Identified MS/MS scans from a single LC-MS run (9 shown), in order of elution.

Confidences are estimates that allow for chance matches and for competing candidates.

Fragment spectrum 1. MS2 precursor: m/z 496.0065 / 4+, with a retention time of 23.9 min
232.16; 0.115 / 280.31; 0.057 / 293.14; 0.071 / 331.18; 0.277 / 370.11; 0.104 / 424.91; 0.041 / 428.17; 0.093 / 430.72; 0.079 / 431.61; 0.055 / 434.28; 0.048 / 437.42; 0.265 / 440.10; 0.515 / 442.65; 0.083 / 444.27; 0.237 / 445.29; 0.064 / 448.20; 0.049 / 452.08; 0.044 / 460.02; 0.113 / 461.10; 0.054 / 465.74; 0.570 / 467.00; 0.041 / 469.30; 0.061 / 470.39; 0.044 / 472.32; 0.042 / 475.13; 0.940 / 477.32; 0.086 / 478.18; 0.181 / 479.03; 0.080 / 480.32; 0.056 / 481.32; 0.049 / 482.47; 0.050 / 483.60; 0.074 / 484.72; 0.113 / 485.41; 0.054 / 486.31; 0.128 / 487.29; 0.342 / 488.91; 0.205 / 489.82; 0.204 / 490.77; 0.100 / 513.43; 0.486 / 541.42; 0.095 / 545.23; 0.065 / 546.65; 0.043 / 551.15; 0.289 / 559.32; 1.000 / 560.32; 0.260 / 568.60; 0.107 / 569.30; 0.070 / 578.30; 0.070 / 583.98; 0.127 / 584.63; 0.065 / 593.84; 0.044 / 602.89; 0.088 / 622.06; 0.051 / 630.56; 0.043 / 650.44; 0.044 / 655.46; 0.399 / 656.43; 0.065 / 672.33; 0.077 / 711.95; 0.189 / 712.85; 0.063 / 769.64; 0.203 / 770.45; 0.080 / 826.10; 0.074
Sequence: NRHEKVQENC[+71.0371]IDLVGR
P(correct): 90%
Observed mass: 1979.997 Da
Explained peaks:
y5: 559.32
b11^3: 475.13
b12^3: 513.43
b10^2: 655.46
b13^3: 551.15
y3: 331.18
b10^3: 437.42
y5+i: 560.32
y4: 444.27
b12^2: 769.64
b11^2: 711.95
y2: 232.16
b9^2: 568.60
y6: 672.33
b13^2: 826.10
y4+i: 445.29

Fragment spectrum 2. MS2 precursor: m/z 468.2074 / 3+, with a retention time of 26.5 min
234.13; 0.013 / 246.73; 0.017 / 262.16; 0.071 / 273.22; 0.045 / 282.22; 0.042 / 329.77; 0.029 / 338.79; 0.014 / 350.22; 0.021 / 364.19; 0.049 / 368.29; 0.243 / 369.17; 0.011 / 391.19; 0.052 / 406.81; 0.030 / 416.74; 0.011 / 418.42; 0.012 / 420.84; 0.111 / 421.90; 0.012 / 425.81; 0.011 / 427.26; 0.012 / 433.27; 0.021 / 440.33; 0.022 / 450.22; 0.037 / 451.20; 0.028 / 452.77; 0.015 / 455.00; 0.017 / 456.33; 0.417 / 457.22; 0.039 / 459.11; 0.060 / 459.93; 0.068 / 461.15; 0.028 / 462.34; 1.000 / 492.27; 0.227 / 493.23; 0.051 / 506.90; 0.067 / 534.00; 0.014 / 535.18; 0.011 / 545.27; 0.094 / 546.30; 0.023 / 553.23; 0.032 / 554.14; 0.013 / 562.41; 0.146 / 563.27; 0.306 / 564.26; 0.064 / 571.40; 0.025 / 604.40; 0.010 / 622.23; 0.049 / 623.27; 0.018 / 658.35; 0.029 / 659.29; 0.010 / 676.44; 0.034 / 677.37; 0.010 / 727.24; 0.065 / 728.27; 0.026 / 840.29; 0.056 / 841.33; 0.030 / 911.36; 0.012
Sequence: SC[+71.0371]GYAC[+71.0371]IATESR
P(correct): 90%
Observed mass: 1401.600 Da
Explained peaks:
p-18^3: 462.34
b8^2: 456.33
y5: 563.27
y4: 492.27
b10-18^2 or y10-18^2: 562.41
b7^2: 420.84
y5-18: 545.27
b9^2: 506.90
b6: 727.24
y5+i: 564.26
b7: 840.29
y3: 391.19
y4+i: 493.23
b6^2: 364.19
y5^2: 282.22
y6: 676.44
b5: 553.23
b7+i: 841.33
b6+i: 728.27
b5+i: 554.14
b8: 911.36
y6+i: 677.37

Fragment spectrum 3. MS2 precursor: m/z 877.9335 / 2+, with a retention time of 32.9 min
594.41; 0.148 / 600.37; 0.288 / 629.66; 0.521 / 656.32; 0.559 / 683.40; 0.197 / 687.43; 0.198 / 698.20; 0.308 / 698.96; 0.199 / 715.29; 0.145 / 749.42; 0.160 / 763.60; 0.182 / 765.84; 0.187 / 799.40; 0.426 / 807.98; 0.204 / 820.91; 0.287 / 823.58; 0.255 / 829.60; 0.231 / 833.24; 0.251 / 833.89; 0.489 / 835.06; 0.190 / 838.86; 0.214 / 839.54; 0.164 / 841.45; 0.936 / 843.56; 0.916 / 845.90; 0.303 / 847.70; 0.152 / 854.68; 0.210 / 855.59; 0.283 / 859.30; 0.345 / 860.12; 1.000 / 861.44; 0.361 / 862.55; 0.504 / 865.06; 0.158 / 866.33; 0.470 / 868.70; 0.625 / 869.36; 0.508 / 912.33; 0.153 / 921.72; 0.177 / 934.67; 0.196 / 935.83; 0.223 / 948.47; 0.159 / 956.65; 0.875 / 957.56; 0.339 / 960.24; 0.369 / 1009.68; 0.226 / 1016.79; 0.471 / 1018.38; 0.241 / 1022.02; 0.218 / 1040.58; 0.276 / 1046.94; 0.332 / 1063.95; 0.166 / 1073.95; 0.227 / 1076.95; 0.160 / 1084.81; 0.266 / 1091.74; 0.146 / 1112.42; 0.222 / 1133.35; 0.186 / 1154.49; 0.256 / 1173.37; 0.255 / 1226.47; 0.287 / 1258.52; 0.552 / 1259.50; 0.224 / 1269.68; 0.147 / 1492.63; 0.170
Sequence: FFSDC[+71.0371]KIQNGAQGIR
P(correct): 90%
Observed mass: 1753.852 Da
Explained peaks:
y8: 843.56
y9: 956.65
p-18^2: 868.70
y11: 1258.52
b6: 799.40
y9+i: 957.56
b8: 1040.58
y10: 1084.81
b9: 1154.49
y11+i: 1259.50
y12^2: 687.43
b7: 912.33
y7: 715.29

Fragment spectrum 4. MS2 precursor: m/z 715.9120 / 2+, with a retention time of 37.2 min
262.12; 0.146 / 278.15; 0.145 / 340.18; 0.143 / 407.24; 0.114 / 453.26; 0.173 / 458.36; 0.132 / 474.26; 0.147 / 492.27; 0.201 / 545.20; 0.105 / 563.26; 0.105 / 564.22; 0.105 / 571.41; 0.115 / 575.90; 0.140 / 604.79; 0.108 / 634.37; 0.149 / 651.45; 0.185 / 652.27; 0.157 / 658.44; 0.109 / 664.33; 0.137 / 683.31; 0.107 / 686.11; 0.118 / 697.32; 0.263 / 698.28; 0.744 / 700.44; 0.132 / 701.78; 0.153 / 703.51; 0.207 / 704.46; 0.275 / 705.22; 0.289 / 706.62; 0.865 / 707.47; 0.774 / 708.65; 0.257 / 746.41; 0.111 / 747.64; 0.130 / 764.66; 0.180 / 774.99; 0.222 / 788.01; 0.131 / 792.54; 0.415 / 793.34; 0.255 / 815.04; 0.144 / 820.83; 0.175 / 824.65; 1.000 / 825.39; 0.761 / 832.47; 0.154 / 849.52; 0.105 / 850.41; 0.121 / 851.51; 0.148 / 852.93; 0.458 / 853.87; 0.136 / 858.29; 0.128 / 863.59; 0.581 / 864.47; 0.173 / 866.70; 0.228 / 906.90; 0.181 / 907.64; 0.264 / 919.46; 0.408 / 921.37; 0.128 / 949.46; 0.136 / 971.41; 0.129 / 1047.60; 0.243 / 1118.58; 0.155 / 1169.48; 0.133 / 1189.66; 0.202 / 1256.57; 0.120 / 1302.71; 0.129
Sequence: KLAAQSC[+71.0371]ALSLVR
P(correct): 90%
Observed mass: 1429.809 Da
Explained peaks:
p-18^2: 706.62
y8: 919.46
y9: 1047.60
y11: 1189.66
y10: 1118.58
y7: 832.47
y4: 474.26
y12: 1302.71
b12: 1256.57
y6: 658.44

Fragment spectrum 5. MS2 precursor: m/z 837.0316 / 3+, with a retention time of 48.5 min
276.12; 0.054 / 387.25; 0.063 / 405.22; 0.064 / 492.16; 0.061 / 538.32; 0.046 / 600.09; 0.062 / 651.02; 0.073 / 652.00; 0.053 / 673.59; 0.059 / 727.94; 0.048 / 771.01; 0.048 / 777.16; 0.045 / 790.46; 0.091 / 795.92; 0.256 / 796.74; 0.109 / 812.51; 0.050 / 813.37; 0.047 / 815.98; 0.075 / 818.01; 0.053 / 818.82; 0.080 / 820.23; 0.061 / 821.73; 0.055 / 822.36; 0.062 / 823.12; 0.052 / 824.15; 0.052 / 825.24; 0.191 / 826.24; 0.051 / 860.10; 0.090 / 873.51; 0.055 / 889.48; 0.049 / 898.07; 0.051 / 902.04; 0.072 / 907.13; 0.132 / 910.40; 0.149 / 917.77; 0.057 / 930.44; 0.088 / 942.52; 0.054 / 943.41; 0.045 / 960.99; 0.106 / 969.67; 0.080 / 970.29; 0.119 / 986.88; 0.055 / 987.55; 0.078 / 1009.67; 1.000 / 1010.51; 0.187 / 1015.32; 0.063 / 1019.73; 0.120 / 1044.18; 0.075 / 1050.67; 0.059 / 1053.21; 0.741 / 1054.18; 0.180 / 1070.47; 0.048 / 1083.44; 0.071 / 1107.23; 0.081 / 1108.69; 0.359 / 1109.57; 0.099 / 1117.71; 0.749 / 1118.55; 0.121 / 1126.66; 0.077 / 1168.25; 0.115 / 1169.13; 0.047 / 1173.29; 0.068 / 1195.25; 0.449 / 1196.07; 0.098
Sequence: C[+71.0371]TESPSDEDYIKQFQEAREY
P(correct): 90%
Observed mass: 2508.073 Da
Explained peaks:
y16^2: 1009.67
y18^2: 1117.71
y17^2: 1053.21
y18-18^2: 1108.69
y19^2: 1168.25
y15^2: 960.99
y13^2: 860.10
b3: 405.22
b4: 492.16
b2: 276.12
y7: 942.52
y8: 1070.47
y4: 538.32

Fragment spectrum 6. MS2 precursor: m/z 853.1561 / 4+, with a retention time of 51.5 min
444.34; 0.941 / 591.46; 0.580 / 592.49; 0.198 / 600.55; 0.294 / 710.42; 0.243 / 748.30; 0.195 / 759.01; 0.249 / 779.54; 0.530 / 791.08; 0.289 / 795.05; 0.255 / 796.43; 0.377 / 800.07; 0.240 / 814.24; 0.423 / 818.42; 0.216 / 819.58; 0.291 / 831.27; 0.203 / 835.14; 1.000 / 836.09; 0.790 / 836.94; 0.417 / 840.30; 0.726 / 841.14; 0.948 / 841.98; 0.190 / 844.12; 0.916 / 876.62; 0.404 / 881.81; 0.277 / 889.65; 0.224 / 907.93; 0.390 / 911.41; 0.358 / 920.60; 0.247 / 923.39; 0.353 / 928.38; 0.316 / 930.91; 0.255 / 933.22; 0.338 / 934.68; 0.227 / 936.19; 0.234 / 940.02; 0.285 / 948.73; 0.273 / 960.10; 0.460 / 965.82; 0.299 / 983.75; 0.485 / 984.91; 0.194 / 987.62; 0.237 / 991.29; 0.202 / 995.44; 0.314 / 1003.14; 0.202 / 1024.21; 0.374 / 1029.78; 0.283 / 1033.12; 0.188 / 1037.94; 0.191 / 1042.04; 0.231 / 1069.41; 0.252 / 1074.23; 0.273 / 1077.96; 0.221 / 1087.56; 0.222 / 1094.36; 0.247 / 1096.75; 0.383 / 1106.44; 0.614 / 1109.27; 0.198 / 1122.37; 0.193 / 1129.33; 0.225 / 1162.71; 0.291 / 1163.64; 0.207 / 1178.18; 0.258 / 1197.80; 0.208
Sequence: QDAAAGNVSGSQLQNNLNLESDSTSETSFPLSK
P(correct): 90%
Modified residues: none; Calculated mass: 3408.5917 Da; Intensity explained: 28%; Backbone bonds with an ion: 11 of 32; Observed mass: 3408.595 Da
Explained peaks:
b17^2: 835.14
y4: 444.34
y20^2: 1106.44
y5: 591.46
y7: 779.54
y10: 1096.75
b9-18: 796.43
y17^2: 928.38
y9: 995.44
y21^2: 1162.71
b19^2: 948.73
b8-17: 710.42
y19^2: 1042.04
y5+i: 592.49

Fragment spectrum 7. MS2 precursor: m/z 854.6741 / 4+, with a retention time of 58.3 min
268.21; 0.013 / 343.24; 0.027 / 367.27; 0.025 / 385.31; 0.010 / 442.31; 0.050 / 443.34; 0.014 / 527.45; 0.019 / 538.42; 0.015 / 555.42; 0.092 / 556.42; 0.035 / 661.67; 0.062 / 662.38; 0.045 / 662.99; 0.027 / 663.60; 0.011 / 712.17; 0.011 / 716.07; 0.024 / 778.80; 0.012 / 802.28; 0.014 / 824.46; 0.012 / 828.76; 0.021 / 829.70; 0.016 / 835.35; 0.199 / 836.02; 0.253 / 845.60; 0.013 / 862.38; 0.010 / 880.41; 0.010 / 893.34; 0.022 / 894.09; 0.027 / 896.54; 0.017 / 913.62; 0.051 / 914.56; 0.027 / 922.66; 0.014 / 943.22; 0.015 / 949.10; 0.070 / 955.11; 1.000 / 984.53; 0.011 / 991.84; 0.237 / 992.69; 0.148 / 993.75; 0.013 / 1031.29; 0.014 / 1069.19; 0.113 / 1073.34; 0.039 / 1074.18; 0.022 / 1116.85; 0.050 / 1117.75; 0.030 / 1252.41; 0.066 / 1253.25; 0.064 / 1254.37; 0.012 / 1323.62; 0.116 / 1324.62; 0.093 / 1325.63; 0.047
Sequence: VINDLPSC[+71.0371]PC[+71.0371]SYPTEVAYSTADIFDRIKR
P(correct): 90%
Observed mass: 3414.667 Da
Explained peaks:
y17^2: 991.84
y21^3: 835.35
b5: 555.42
y21^2: 1252.41
b8: 913.62
b4: 442.31
y18^2: 1073.34
b5+i: 556.42
b8+i: 914.56
y18^3: 716.07
b4+i: 443.34

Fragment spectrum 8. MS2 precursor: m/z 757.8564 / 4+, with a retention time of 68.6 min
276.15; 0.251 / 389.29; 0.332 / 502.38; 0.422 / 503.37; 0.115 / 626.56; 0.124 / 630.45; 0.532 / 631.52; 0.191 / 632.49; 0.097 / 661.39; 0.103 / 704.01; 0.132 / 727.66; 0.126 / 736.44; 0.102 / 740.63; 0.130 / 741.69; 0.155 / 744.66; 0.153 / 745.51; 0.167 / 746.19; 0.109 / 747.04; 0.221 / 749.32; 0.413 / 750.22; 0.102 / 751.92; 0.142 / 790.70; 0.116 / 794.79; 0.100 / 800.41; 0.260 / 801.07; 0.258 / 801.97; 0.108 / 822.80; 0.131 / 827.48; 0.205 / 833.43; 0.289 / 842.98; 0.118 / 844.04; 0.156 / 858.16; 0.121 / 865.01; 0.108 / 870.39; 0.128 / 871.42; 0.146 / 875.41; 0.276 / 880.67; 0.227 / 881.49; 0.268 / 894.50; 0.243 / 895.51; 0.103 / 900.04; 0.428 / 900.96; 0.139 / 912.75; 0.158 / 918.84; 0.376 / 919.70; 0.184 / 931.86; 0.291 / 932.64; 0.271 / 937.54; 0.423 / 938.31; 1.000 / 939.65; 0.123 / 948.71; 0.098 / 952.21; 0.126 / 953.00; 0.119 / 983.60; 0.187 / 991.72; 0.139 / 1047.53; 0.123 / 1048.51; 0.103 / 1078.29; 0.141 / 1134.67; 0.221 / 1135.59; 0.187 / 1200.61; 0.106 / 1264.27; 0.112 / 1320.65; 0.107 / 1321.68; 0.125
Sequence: SMLSLESTTLAAQHC[+71.0371]C[+71.0371]YGDNMQLITR
P(correct): 90%
Observed mass: 3027.396 Da
Explained peaks:
y5: 630.45
y23^3: 900.04
y24^3: 937.54
y4: 502.38
y3: 389.29
y21^3: 833.43
y7: 875.41
y2: 276.15
b11 or b20^2: 1134.67
y5+i: 631.52
y16^2: 983.60
y14^2: 912.75
b17^2: 991.72
y9: 1047.53
y4+i: 503.37
b22^2: 1264.27
b23^2: 1320.65
y9+i: 1048.51
b6: 661.39

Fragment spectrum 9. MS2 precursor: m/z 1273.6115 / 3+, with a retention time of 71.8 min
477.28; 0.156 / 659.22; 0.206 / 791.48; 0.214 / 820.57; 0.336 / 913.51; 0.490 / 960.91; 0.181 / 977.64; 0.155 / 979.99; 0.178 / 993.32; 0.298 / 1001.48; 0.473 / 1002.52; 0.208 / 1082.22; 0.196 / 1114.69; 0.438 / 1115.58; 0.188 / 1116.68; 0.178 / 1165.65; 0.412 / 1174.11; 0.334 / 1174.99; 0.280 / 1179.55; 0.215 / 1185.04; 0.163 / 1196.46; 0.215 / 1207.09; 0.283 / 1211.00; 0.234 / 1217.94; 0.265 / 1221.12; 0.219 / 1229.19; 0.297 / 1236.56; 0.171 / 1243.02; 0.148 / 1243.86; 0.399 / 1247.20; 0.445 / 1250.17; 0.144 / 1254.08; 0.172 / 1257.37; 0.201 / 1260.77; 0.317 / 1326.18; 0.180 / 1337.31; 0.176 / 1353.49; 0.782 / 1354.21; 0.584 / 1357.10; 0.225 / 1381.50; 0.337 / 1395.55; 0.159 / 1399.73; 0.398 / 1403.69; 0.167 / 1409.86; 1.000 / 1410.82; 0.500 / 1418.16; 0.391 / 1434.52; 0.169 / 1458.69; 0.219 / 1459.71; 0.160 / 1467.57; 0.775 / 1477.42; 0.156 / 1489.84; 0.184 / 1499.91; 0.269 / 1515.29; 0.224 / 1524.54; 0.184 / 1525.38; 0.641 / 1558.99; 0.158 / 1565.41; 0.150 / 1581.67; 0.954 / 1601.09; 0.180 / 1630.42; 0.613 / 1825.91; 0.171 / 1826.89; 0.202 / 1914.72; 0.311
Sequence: YMHKVINDLPSC[+71.0371]PC[+71.0371]SYPTEVAYSTADIFDRIK
P(correct): 90%
Observed mass: 3817.813 Da
Explained peaks:
y24^2: 1409.86
y23^2: 1353.49
y25^2: 1467.57
y28^2: 1630.42
y16^2: 913.51
b8: 1001.48
b9: 1114.69
y10: 1165.65
y12: 1399.73
y20^2: 1174.11
b20^2: 1211.00
y6: 791.48
b8+i: 1002.52
b5: 659.22
y16+i: 1826.89
b9+i: 1115.58
y26^2: 1524.54
y16: 1825.91
y8: 977.64

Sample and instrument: The sample originates from Mus musculus. Purity check of recombinant His-tagged mouse ISM1 (isthmin 1) protein by LC-MS, counting spectra and unique peptides. A single run of the purified protein. Sample conditions: material: purified recombinant protein (ISM1-His); genotype: recombinant His-tagged Ism1; method: LC-MS, 6220 time-of-flight. Digestion of the proteins employed trypsin. Fragmentation method: CID. Fragment m/z values are accurate only to about 0.5.